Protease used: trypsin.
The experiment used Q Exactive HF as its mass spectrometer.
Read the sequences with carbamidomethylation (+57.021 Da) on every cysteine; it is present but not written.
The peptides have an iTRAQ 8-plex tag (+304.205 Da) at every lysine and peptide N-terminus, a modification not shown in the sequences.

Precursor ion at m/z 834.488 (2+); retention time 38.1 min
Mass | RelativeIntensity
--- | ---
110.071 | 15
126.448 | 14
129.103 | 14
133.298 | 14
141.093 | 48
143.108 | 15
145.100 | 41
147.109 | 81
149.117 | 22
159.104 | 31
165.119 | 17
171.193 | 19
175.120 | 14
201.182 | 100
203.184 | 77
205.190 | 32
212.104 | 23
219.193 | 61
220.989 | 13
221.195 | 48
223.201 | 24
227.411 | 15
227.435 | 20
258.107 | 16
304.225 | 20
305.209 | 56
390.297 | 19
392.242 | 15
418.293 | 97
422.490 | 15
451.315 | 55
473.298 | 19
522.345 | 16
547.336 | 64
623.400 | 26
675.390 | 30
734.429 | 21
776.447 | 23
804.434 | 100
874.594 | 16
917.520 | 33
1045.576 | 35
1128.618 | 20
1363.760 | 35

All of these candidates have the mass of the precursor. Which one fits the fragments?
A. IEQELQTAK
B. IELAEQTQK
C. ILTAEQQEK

A; IEQELQTAK. Matching b and y ions: 8 for A, 3 for B and 2 for C.

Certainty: 0.99
Assignments:
* 305.209 = intact tag
* 390.297 = a1
* 418.293 = b1
* 451.315 = y1
* 547.336 = b2
* 623.400 = y3
* 675.390 = b3
* 734.429 = y4-NH3
* 804.434 = b4
* 917.520 = b5
* 1045.576 = b6
* 1128.618 = b7-H2O